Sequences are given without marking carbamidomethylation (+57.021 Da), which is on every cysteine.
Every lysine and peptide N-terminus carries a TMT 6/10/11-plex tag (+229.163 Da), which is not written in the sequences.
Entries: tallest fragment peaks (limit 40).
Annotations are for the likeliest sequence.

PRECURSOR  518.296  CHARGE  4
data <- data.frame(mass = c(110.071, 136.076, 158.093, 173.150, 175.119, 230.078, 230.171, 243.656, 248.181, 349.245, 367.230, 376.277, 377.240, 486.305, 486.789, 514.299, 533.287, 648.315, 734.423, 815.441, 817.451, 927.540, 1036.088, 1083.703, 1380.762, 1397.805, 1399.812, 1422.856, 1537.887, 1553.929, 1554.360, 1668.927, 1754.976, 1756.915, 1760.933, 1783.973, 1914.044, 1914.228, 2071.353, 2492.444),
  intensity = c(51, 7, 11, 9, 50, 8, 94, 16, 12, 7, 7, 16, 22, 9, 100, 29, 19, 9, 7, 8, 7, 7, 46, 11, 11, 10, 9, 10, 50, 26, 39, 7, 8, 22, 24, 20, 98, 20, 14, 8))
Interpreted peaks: {"175.119": "y1", "533.287": "y4", "648.315": "y5", "1422.856": "b6", "1537.887": "b7", "1668.927": "b8", "158.093": "y1-NH3", "136.076": "Y immonium", "230.171": "tag ion"}
Candidates, best first:
- EKYAKDDMNIR | 90%
PTMs: only the fixed ones | Elemental formula: C82[13C]12H155N20[15N]3O26S | Monoisotopic mass: 2069.1548 Da | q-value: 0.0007 | Source protein: Corepressor interacting with RBPJ 1 (CIR1, Q86X95) | Measured neutral mass: 2069.155 Da

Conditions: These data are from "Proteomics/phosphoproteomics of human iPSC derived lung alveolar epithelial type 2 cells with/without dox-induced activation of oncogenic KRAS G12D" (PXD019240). Taxonomy: Homo sapiens. Experimental condition: strain: iPSC line with NKX2-1 GFP and SFTPC tdTomato reporters; material: iPSC-derived alveolar epithelial type 2 cells; genotype: doxycycline-inducible KRAS G12D in AAVS1; extract: whole proteome; tmt mix: doxycycline vs vehicle. Digestion was done with trypsin. Spectra from Q Exactive HF-X. Fragment peaks have been charge-reduced to 1+ wherever their charge could be determined.